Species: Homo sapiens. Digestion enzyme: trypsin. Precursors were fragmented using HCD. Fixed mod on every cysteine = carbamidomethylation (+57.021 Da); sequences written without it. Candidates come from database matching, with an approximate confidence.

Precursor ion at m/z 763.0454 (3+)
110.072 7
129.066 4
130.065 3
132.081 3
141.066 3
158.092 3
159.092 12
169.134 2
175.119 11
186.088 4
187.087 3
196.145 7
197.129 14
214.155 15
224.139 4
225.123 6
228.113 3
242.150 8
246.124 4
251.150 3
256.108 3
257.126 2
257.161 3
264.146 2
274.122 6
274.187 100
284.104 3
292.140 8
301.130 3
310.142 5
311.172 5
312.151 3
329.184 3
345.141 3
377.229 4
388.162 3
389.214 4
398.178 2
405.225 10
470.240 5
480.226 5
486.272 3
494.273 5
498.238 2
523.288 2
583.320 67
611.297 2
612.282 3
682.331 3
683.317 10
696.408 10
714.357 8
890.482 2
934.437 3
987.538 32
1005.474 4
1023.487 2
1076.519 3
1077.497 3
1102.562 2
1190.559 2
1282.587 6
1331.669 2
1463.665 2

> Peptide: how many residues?
21 residues.

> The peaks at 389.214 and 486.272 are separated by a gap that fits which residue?
Difference 97.058, in line with proline (P) (residue mass 97.053).

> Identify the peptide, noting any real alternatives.
QLSWNAANATQDPGHLPPDVR - very high, 99%

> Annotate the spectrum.
110.072 Imm-H | 158.092 y1-NH3 | 159.092 Imm-W | 175.119 y1 | 186.088 int NA | 214.155 a2 | 224.139 b2-H2O | 225.123 b2-NH3 | 242.150 b2 | 251.150 int HL | 257.126 int NAA | 257.161 y2-NH3 | 274.187 y2 | 292.140 int PGH | 301.130 int WN | 310.142 int PPD | 311.172 b3-H2O | 312.151 b3-NH3 | 329.184 b3 | 345.141 int TQD | 388.162 int SWN | 389.214 y3 | 405.225 int PGHL | 486.272 y4 | 494.273 y9²⁺ | 498.238 b4-NH3 | 583.320 y5 | 611.297 b5-H2O | 612.282 b5-NH3 | 682.331 b6-H2O | 683.317 b6-NH3 | 696.408 y6 | 890.482 y8 | 987.538 y9 | 1023.487 y19²⁺ | 1102.562 y10 | 1282.587 b12-H2O | 1331.669 y12

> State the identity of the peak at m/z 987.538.
The peak at m/z 987.538 is y9: the last 9 residues (PGHLPPDVR), charge 1+.

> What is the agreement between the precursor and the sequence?
Calculated m/z: 763.0453; error: +0.1 ppm.

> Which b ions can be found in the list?
b2 and b3.

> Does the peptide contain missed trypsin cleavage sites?
Zero.